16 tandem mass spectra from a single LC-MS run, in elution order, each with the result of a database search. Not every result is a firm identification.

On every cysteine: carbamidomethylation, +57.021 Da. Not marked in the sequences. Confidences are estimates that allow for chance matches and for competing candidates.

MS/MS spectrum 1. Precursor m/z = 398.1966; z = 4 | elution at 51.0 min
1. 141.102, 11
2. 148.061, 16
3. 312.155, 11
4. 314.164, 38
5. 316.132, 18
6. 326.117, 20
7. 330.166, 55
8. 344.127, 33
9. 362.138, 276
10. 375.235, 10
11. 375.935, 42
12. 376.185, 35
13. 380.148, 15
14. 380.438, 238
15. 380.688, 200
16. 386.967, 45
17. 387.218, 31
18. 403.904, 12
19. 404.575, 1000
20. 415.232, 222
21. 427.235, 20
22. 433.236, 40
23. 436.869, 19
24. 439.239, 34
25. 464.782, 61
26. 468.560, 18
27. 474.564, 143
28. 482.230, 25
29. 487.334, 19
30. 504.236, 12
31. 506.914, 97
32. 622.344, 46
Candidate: APLDSVHQDDHSLR (good)
Labelled peaks: 375.24 y3, 314.16 y5^2+, 504.24 y8^2+, 436.87 y11^3+, 474.56 y12^3+, 506.91 y13^3+, 380.44 y13^4+, 482.23 b9^2+, 141.10 a2, 380.69 y13^4+ 13C

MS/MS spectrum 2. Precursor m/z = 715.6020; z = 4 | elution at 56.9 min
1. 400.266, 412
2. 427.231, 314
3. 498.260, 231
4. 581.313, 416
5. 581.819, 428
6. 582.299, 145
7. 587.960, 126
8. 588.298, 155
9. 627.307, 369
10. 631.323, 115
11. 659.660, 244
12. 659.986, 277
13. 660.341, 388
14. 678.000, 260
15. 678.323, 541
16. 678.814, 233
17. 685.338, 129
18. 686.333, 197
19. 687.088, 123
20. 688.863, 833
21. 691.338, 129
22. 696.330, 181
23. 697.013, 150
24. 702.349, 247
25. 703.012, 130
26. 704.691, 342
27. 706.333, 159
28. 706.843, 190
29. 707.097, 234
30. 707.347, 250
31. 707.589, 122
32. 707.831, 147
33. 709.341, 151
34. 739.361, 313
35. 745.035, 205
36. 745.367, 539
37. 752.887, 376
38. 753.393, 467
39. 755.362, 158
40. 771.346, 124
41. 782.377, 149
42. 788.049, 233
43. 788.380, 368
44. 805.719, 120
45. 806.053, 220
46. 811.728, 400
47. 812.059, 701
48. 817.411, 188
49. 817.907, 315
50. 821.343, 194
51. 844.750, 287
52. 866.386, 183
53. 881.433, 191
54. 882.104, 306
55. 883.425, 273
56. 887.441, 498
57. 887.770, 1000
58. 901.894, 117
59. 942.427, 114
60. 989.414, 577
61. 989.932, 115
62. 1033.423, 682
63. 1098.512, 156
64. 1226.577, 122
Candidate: AQQVAEQQSQQEQGGTPPAPHSPFRR (firm)
Labelled peaks: 581.31 y10^2+, 660.34 y12^2+, 688.86 y13^2+, 752.89 y14^2+, 817.41 y15^2+, 881.43 y16^2+, 587.96 y16^3+, 659.66 y18^3+, 702.35 y19^3+, 745.04 y20^3+, 788.05 y21^3+, 811.73 y22^3+, 844.75 y23^3+, 887.44 y24^3+, 427.23 b4, 498.26 b5, 627.31 b6, 755.36 b7, 883.43 b8, 1098.51 b10, 1226.58 b11, 866.39 b8-17, 581.82 y10^2+ 13C, 588.30 y16^3+ 13C, 745.37 y20^3+ 13C, 753.39 y14^2+ 13C, 788.38 y21^3+ 13C, 812.06 y22^3+ 13C, 817.91 y15^2+ 13C, 887.77 y24^3+ 13C

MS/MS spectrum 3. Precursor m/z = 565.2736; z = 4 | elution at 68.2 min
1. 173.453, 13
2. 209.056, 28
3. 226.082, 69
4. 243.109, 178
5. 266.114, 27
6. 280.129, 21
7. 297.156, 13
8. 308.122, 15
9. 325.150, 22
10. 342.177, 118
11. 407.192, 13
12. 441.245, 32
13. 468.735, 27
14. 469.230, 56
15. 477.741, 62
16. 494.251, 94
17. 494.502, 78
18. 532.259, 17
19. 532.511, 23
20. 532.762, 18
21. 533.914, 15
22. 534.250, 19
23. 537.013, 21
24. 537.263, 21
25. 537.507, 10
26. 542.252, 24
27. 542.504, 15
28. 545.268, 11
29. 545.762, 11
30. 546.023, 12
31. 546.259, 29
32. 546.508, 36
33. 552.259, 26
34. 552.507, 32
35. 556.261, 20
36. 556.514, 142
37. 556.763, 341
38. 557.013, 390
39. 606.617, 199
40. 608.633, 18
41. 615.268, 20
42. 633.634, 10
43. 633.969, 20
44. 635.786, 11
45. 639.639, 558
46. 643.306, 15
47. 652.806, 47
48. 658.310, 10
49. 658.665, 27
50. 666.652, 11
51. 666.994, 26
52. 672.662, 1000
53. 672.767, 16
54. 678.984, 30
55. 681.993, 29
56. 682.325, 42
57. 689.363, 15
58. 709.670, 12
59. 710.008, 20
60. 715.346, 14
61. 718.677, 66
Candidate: NQVVFARVDCDQHSDIAQR (good)
Labelled peaks: 689.36 y6, 477.74 y8^2+, 615.27 y10^2+, 533.91 y13^3+, 606.62 y15^3+, 639.64 y16^3+, 672.66 y17^3+, 715.35 y18^3+, 243.11 b2, 342.18 b3, 441.25 b4, 652.81 b11^2+, 468.74 y8-18^2+, 469.23 y8-17^2+, 226.08 b2-17, 325.15 b3-17, 534.25 y13^3+ 13C

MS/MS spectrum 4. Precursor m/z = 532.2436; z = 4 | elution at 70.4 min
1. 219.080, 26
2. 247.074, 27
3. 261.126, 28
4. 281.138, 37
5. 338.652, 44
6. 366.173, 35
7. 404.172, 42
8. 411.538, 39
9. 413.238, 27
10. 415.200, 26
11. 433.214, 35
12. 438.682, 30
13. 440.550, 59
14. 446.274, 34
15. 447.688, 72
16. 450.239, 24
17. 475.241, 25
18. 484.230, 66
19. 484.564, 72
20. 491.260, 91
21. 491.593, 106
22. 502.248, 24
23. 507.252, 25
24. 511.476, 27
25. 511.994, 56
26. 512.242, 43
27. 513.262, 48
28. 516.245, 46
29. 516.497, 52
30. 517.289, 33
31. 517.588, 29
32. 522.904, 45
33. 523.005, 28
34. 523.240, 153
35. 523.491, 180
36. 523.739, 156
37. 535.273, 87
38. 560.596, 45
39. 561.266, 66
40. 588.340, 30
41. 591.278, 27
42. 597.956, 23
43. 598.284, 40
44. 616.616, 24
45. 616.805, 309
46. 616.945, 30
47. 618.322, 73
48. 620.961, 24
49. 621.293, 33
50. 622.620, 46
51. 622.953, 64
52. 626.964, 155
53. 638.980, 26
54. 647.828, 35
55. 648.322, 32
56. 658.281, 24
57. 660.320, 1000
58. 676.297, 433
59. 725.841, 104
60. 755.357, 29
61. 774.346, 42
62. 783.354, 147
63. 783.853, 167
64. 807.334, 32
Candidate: M[Oxidation]LTAQDMSYDEARNLHSK (good)
Labelled peaks: 413.24 y7^2+, 535.27 y9^2+, 616.81 y10^2+, 411.54 y10^3+, 660.32 y11^2+, 440.55 y11^3+, 725.84 y12^2+, 484.23 y12^3+, 783.35 y13^2+, 622.62 y16^3+, 261.13 b2, 433.21 b4, 561.27 b5, 676.30 b6, 807.33 b7, 774.35 y13-18^2+, 415.20 b4-18, 658.28 b6-18, 516.25 precursor-64^4+, 219.08 int MS, 247.07 int DM, 484.56 y12^3+ 13C, 516.50 precursor-64^4+ 13C, 622.95 y16^3+ 13C, 783.85 y13^2+ 13C

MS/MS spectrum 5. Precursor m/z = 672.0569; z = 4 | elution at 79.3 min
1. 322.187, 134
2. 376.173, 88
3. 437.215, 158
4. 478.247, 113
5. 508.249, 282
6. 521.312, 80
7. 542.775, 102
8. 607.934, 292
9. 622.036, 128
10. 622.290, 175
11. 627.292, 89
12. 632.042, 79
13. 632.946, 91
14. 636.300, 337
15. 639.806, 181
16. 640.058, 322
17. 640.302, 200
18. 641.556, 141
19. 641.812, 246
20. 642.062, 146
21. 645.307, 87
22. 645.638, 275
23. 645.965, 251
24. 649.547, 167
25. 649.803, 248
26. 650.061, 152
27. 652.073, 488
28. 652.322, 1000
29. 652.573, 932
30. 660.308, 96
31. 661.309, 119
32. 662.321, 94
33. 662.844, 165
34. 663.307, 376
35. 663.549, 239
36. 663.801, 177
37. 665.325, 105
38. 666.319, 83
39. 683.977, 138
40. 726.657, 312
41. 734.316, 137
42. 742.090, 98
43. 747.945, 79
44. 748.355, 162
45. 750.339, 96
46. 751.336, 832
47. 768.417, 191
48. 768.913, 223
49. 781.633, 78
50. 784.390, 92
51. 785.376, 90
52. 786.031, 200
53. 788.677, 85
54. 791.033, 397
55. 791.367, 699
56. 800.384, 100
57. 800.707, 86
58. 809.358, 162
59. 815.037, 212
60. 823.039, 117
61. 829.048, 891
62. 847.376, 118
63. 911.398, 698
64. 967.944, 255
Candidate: LEELRDGAESSRDSM[Oxidation]EINEADFR (good)
Labelled peaks: 322.19 y2, 437.22 y3, 508.25 y4, 751.34 y6, 376.17 y6^2+, 734.32 y19^3+, 815.04 y21^3+, 911.40 b16^2+, 607.93 b16^3+, 967.94 b17^2+, 645.64 b17^3+, 726.66 b19^3+, 750.34 b20^3+, 788.68 b21^3+

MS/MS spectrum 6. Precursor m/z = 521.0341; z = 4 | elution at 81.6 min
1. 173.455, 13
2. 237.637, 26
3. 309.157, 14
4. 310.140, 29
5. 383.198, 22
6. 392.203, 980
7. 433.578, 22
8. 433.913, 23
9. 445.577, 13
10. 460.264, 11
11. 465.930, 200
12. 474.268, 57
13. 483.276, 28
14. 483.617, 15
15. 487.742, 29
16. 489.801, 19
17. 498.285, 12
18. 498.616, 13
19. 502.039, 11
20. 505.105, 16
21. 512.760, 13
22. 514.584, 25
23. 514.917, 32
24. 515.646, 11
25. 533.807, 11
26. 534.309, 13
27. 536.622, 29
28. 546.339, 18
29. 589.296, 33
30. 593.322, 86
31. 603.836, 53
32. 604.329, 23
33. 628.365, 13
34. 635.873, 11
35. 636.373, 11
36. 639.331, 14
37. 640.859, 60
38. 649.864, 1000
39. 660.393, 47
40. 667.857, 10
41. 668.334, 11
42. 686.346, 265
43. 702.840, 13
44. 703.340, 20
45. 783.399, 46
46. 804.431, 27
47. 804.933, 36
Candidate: EHLLSPPRSPALPPDPTTR (good)
Labelled peaks: 474.27 y4, 237.64 y4^2+, 589.30 y5, 686.35 y6, 783.40 y7, 392.20 y7^2+, 593.32 b11^2+, 649.86 b12^2+, 433.58 b12^3+, 465.93 b13^3+, 498.29 b14^3+, 804.43 b15^2+, 536.62 b15^3+, 668.33 y6-18, 383.20 y7-18^2+, 640.86 b12-18^2+, 310.14 int PPD, 433.91 b12^3+ 13C, 498.62 b14^3+ 13C, 804.93 b15^2+ 13C

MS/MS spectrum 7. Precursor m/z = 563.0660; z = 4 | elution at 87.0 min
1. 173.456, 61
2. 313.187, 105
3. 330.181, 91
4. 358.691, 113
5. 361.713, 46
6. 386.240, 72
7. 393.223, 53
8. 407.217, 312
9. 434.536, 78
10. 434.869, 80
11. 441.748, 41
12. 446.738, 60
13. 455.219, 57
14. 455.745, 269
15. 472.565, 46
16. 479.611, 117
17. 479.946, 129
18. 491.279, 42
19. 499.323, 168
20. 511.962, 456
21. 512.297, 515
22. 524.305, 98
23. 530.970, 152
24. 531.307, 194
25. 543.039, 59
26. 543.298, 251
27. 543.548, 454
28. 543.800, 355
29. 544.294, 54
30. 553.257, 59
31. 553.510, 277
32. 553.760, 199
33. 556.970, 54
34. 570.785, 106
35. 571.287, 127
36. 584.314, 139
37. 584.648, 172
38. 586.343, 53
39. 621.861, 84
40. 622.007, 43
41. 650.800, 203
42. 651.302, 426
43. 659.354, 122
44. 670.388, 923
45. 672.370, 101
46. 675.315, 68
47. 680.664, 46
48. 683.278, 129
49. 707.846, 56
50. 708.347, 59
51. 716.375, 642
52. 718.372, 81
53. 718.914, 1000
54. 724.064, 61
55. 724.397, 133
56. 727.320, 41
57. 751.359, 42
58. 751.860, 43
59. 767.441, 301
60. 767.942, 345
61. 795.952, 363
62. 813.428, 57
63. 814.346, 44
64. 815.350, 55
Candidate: KGTVLCGPPPAVENASLVGVRK (good)
Labelled peaks: 586.34 y11^2+, 621.86 y12^2+, 670.39 y13^2+, 718.91 y14^2+, 479.61 y14^3+, 767.44 y15^2+, 511.96 y15^3+, 795.95 y16^2+, 530.97 y16^3+, 584.31 y17^3+, 622.01 y18^3+, 386.24 b4, 499.32 b5, 659.35 b6, 330.18 b6^2+, 716.38 b7, 358.69 b7^2+, 813.43 b8, 407.22 b8^2+, 455.75 b9^2+, 446.74 b9-18^2+, 479.95 y14^3+ 13C, 512.30 y15^3+ 13C, 531.31 y16^3+ 13C, 584.65 y17^3+ 13C, 767.94 y15^2+ 13C

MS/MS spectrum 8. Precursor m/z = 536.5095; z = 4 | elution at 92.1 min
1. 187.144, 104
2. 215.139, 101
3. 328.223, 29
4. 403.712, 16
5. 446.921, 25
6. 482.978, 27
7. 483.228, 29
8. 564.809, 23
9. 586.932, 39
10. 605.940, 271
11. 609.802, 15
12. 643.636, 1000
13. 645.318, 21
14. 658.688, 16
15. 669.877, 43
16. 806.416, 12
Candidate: TLLGYGYHLEAPDQDHASR (tentative)
Labelled peaks: 586.93 y15^3+, 605.94 y16^3+, 643.64 y17^3+, 482.98 y17^4+, 215.14 b2, 328.22 b3, 187.14 a2, 483.23 y17^4+ 13C

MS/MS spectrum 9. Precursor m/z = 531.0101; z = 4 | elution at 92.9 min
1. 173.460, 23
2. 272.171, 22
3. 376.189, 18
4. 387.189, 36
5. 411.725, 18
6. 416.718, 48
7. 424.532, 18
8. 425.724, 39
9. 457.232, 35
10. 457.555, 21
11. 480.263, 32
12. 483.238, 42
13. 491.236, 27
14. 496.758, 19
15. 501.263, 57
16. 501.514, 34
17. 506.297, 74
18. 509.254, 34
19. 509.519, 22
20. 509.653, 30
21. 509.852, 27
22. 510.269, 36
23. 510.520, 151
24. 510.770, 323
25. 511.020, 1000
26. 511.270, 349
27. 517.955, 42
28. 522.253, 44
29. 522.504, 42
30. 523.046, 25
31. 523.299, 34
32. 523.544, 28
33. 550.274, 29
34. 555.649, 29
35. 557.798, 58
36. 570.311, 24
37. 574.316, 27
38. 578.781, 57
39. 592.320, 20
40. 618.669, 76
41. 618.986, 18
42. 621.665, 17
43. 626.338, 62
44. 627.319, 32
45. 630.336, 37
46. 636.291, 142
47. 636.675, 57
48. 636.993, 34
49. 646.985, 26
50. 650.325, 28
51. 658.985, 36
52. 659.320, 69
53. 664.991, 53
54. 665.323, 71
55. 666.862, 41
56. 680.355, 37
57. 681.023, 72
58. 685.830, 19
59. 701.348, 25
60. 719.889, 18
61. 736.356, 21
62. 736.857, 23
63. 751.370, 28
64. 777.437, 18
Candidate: GADVHAVTVDGWTPLHSACK (good)
Labelled peaks: 457.23 y8^2+, 550.27 y9^2+, 578.78 y10^2+, 636.29 y11^2+, 424.53 y11^3+, 685.83 y12^2+, 457.56 y12^3+, 736.36 y13^2+, 491.24 y13^3+, 664.99 y18^3+, 650.33 b7, 751.37 b8, 376.19 b8^2+, 425.72 b9^2+, 483.24 b10^2+, 416.72 b9-18^2+, 665.32 y18^3+ 13C, 736.86 y13^2+ 13C

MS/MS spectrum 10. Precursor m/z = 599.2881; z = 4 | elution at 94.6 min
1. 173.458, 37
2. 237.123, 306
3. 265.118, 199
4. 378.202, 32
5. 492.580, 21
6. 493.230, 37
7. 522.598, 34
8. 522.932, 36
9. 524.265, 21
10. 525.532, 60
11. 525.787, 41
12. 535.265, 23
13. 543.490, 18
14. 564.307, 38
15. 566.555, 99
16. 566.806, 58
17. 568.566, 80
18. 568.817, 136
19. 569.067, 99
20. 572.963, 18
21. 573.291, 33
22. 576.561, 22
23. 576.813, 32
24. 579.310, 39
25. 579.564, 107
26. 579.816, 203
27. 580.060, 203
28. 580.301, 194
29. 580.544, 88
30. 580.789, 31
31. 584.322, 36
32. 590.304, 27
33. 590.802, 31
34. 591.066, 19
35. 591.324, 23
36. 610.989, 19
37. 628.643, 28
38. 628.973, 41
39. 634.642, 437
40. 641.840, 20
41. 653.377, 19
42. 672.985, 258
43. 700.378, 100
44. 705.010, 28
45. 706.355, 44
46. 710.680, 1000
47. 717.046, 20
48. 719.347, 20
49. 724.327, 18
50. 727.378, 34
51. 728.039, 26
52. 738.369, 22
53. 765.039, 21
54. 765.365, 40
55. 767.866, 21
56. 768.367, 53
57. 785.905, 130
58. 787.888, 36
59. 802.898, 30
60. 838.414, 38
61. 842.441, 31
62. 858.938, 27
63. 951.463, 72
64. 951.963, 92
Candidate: TYIDPETYEDPNRAVHQFAK (good)
Labelled peaks: 584.32 y10^2+, 641.84 y11^2+, 706.36 y12^2+, 787.89 y13^2+, 838.41 y14^2+, 951.46 y16^2+, 634.64 y16^3+, 672.99 y17^3+, 710.68 y18^3+, 765.04 y19^3+, 265.12 b2, 378.20 b3, 493.23 b4, 237.12 a2, 951.96 y16^2+ 13C

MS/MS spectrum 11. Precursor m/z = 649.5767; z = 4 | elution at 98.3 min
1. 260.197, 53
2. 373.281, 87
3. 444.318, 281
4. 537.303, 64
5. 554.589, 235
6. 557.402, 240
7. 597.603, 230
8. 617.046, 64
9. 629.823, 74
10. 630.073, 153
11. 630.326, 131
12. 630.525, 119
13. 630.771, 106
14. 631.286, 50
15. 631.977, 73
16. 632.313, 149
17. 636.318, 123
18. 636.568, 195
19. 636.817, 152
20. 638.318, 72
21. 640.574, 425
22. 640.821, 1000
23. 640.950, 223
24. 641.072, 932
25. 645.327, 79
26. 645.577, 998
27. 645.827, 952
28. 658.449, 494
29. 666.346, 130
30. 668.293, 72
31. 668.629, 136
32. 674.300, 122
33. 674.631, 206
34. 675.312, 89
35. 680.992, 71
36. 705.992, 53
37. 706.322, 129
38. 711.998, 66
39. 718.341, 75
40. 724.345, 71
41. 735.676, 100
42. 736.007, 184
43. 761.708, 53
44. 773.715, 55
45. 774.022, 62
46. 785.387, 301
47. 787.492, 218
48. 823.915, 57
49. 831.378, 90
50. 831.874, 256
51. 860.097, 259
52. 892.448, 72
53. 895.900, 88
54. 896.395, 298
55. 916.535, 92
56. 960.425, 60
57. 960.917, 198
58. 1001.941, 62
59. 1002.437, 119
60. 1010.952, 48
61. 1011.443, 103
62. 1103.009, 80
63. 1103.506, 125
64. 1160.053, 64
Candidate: QLALEEQHEREGSGDEETLALLK (firm)
Labelled peaks: 260.20 y2, 373.28 y3, 444.32 y4, 557.40 y5, 658.45 y6, 787.49 y7, 916.54 y8, 823.92 y15^2+, 892.45 y16^2+, 680.99 y18^3+, 761.71 y20^3+, 785.39 y21^3+, 537.30 b5-18, 666.35 b6-18, 831.38 b15-18^2+, 831.87 b15-17^2+, 895.90 b16-18^2+, 896.40 b16-17^2+, 960.43 b17-18^2+, 960.92 b17-17^2+, 1010.95 b18-18^2+, 1011.44 b18-17^2+, 1103.01 b20-18^2+, 1103.51 b20-17^2+, 645.33 precursor-17^4+

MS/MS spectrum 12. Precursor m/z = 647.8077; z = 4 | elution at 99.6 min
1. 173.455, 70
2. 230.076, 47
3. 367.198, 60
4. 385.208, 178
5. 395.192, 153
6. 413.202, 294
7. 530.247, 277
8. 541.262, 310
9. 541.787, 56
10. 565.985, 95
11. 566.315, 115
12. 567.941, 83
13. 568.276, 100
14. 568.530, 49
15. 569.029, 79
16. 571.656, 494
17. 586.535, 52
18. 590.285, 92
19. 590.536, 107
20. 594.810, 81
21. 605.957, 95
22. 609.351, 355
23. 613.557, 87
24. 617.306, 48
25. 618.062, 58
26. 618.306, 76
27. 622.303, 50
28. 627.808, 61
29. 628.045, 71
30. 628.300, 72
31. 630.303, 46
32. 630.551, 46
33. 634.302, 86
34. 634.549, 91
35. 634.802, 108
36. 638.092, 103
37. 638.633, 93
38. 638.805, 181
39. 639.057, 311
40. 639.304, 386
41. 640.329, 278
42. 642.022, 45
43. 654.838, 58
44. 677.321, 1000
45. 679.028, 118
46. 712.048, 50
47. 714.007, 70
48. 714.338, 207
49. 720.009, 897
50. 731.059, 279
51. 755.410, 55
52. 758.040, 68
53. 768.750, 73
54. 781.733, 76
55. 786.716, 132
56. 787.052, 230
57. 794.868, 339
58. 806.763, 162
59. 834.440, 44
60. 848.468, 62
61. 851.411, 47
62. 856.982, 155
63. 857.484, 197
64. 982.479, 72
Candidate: ETSLQVDNLPQSMREASEGGHFR (good)
Labelled peaks: 395.19 y7^2+, 638.81 y11^2+, 794.87 y14^2+, 530.25 y14^3+, 851.41 y15^2+, 567.94 y15^3+, 605.96 y16^3+, 677.32 y18^3+, 720.01 y19^3+, 568.53 y20^4+, 786.72 y21^3+, 590.29 y21^4+, 413.20 b4-18, 541.26 b5-18, 640.33 b6-18, 982.48 b9-18, 230.08 int DN, 568.28 y15^3+ 13C, 590.54 y21^4+ 13C, 787.05 y21^3+ 13C

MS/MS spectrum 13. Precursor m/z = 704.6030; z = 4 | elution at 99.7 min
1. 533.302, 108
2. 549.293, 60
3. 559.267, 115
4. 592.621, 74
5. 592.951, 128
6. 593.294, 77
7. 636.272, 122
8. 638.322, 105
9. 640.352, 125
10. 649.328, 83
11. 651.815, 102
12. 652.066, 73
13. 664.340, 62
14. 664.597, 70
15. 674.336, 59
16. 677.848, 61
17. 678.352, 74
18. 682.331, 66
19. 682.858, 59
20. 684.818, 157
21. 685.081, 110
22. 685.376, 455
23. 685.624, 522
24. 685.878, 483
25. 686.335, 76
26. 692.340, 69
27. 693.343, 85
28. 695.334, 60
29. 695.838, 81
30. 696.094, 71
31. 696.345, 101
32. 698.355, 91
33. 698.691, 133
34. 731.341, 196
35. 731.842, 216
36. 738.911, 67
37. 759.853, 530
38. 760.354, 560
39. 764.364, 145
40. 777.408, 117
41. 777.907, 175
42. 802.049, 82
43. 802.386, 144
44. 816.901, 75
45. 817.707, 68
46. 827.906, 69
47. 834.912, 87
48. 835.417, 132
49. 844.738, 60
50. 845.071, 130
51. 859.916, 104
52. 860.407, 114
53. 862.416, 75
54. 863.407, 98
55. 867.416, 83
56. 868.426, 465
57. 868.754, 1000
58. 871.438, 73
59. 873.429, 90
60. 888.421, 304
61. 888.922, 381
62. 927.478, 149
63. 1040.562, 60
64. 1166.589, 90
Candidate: LVAQLDTEGIGSLGPGYEDRHIAM[Oxidation]EK (good)
Labelled peaks: 731.34 y12^2+, 759.85 y13^2+, 859.92 y15^2+, 888.42 y16^2+, 592.62 y16^3+, 649.33 y18^3+, 692.34 y19^3+, 764.36 y21^3+, 802.05 y22^3+, 844.74 y23^3+, 868.43 y24^3+, 927.48 b9, 1040.56 b10, 1166.59 b12-18, 592.95 y16^3+ 13C, 731.84 y12^2+ 13C, 760.35 y13^2+ 13C, 802.39 y22^3+ 13C, 845.07 y23^3+ 13C, 868.75 y24^3+ 13C, 888.92 y16^2+ 13C

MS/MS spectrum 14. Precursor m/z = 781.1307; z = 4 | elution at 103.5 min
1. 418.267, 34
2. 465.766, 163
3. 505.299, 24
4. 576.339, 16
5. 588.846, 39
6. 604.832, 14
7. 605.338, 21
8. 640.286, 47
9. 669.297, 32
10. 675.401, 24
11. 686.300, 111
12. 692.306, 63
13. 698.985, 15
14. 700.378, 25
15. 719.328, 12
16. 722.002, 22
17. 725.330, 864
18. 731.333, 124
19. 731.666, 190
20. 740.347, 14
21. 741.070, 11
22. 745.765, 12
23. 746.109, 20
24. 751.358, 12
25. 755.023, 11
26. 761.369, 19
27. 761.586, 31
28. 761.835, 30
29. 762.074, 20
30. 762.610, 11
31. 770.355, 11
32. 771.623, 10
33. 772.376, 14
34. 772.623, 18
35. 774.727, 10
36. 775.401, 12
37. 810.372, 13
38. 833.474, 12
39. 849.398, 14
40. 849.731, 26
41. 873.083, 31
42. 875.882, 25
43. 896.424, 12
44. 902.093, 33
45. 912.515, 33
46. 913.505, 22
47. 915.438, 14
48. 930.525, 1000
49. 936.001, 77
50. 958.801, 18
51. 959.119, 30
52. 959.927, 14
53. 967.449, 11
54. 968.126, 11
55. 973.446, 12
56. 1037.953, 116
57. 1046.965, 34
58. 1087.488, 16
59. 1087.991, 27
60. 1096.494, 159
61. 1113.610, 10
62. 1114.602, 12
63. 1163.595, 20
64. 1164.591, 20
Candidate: HFNCAEVSNISAHAPDPASSVPSAVASGLTK (good)
Labelled peaks: 418.27 y4, 505.30 y5, 576.34 y6, 675.40 y7, 833.47 y9, 930.53 y10, 465.77 y10^2+, 875.88 b16^2+, 959.93 b18^2+, 640.29 b18^3+, 669.30 b19^3+, 1046.97 b20^2+, 1096.49 b21^2+, 731.33 b21^3+, 849.40 b25^3+, 873.08 b26^3+, 902.09 b27^3+, 958.80 b29^3+, 912.52 y10-18, 913.51 y10-17, 725.33 b13-18^2+, 1037.95 b20-18^2+, 1087.49 b21-18^2+, 1087.99 b21-17^2+, 731.67 b21^3+ 13C, 849.73 b25^3+ 13C

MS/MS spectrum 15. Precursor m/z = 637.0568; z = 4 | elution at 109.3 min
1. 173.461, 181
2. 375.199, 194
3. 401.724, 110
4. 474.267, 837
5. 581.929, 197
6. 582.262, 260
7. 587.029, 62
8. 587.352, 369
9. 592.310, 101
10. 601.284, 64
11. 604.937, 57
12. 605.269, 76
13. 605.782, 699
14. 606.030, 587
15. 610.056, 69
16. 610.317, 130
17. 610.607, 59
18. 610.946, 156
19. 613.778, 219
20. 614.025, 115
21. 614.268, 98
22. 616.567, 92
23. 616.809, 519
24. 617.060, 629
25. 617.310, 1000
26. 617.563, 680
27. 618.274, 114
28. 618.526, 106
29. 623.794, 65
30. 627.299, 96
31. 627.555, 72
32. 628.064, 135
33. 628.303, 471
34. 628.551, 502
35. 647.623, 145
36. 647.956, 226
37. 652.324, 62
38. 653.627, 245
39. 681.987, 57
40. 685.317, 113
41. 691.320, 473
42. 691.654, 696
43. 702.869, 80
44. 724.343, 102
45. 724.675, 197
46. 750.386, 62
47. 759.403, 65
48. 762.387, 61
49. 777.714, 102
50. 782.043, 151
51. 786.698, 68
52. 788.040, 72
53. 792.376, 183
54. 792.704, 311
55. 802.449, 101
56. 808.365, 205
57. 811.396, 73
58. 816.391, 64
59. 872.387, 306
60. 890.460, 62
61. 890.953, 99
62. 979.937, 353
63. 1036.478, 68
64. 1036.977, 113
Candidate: VATFHDCEDAARELQSQIVEAR (good)
Labelled peaks: 375.20 y3, 474.27 y4, 587.35 y5, 802.45 y7, 401.72 y7^2+, 792.38 y20^3+, 808.37 b14^2+, 872.39 b15^2+, 581.93 b15^3+, 610.95 b16^3+, 979.94 b17^2+, 653.63 b17^3+, 1036.48 b18^2+, 691.32 b18^3+, 724.34 b19^3+, 582.26 b15^3+ 13C, 691.65 b18^3+ 13C, 724.68 b19^3+ 13C, 792.70 y20^3+ 13C, 1036.98 b18^2+ 13C

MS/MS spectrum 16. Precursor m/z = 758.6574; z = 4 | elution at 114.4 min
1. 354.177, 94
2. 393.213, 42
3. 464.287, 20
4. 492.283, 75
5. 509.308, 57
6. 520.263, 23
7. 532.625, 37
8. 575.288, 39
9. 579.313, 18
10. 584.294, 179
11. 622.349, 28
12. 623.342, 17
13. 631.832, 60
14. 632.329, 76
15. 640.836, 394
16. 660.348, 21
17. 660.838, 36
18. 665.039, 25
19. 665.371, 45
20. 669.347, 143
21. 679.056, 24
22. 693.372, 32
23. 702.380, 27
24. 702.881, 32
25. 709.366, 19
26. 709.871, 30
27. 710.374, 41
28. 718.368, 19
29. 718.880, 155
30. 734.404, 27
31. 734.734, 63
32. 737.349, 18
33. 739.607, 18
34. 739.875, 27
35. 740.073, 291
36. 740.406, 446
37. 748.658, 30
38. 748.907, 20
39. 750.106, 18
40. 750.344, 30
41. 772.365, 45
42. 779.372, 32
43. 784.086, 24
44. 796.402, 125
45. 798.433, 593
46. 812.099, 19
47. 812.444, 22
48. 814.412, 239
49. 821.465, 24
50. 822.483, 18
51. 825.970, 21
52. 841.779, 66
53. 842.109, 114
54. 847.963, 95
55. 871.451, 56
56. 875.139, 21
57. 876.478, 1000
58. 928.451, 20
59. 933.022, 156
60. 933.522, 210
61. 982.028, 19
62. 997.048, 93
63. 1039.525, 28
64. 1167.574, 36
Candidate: QPIAVSSMPQQIGVPTSSLTQVVHSAGRR (good)
Labelled peaks: 798.43 y15^2+, 532.63 y15^3+, 847.96 y16^2+, 876.48 y17^2+, 933.02 y18^2+, 622.35 y18^3+, 997.05 y19^2+, 665.04 y19^3+, 740.07 y21^3+, 841.78 y24^3+, 702.38 y27^4+, 509.31 b5, 814.41 b8, 1039.53 b10, 1167.57 b11, 393.21 b4-17, 492.28 b5-17, 579.31 b6-17, 796.40 b8-18, 354.18 int PQQ, 665.37 y19^3+ 13C, 740.41 y21^3+ 13C, 842.11 y24^3+ 13C, 933.52 y18^2+ 13C

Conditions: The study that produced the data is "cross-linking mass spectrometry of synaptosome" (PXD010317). Source organism: Mus musculus. Experimental condition: run type: fraction series; strain: C57BL/6; material: hippocampus; extract: synaptosome fraction; treatment: DSSO cross-linking; fraction: SCX fraction 17. For digestion, trypsin was used. Mass spectrometer LTQ Orbitrap Elite, fragmentation CID.